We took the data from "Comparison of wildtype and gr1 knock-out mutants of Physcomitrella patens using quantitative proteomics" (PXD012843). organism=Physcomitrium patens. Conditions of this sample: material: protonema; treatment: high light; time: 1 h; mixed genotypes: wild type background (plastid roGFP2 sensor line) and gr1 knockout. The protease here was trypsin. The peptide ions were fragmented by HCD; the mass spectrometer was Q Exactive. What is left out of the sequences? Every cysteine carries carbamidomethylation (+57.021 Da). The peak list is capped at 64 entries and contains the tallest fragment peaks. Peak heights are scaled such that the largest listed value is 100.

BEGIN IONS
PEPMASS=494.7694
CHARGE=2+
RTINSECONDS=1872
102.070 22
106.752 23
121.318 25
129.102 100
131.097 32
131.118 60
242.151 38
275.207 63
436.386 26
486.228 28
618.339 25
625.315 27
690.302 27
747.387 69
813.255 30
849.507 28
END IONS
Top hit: LQEDLDKK - 99%
Mods: none
Elemental formula: C42H73N11O16
Intensity explained: 52%
Backbone bonds with an ion: 4 of 7
Observed mass: 987.524 Da
Peaks accounted for: 275.207 -> y2 | 618.339 -> y5 | 747.387 -> y6 | 242.151 -> b2 | 486.228 -> b4 | 129.102 -> y1-H2O